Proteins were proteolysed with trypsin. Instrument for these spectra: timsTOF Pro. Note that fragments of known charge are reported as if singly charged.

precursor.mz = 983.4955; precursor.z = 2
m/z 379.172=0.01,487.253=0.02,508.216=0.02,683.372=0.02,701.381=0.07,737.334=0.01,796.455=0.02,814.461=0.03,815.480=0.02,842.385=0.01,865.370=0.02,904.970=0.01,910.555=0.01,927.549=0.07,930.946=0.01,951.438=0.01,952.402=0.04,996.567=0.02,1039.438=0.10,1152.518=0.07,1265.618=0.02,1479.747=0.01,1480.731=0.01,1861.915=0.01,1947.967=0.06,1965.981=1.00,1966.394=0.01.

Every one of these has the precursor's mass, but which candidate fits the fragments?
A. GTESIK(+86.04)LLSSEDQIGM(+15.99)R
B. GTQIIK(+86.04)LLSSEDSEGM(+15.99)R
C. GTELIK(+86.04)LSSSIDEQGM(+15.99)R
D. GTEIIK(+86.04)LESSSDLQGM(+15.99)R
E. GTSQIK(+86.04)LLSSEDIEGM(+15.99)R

GTSQIK(+86.04)LLSSEDIEGM(+15.99)R, option E. Counting the matched b and y ions gives 2 for A, 2 for B, 2 for C, 1 for D and 12 for E.

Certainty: 90%
Matched peaks: 379.172 is y3, 487.253 is b5, 508.216 is y4, 683.372 is b6-H2O, 701.381 is b6, 796.455 is b7-H2O, 814.461 is b7, 865.370 is y7, 927.549 is b8, 952.402 is y8, 996.567 is b9-H2O, 1039.438 is y9, 1152.518 is y10, 1265.618 is y11, 1479.747 is y12, 1965.981 is parent